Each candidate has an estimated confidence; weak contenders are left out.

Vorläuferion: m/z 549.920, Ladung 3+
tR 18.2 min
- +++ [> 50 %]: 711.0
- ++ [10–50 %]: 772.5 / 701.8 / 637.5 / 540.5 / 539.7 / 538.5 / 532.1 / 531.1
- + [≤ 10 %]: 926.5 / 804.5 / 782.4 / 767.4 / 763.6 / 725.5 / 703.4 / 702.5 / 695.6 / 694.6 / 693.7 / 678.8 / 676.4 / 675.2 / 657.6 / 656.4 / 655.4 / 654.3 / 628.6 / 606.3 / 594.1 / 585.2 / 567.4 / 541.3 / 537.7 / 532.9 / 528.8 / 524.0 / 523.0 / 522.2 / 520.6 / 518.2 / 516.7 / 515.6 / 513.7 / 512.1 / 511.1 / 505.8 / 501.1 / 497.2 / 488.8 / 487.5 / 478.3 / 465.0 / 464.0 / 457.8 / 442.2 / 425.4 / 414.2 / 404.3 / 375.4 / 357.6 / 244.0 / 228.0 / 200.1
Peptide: NLM(ox)SGHTSEGC(cam)TLPK
Conf.: secure
Alternatives: none in contention
Molecular formula: C66H110N20O25S2
Monoisotopic mass: 1646.7392 Da
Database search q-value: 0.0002
Observed mass: 1646.738 Da
Residues whose order the peaks leave open: M3-E9, C11-L13, P14-K15
Fragment annotation:
200.1: a2
228.0: b2
244.0: y2
512.1: y14^3
515.6: b10^2
628.6: y12-H2O^2 or y12-NH3^2
637.5: y12^2 or b12-H2O^2
675.2: y6
676.4: y6 13C
701.8: y13-H2O^2
711.0: y13^2
767.4: y14^2

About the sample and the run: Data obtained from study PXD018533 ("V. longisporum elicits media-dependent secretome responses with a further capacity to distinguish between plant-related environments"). The material is from Verticillium longisporum. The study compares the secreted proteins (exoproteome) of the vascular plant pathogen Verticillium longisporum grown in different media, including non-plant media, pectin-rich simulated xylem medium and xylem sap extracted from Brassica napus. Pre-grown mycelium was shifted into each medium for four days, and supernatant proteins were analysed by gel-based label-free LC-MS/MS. Sample details: strain: Vl43; material: culture supernatant (exoproteome); medium: simulated xylem medium; time: 4 days in test medium after 4 days pre-culture. Digested with trypsin. Mass spectrometer LTQ Orbitrap Velos, fragmentation CID. Fragments were measured at unit resolution, so match them within 0.5 m/z.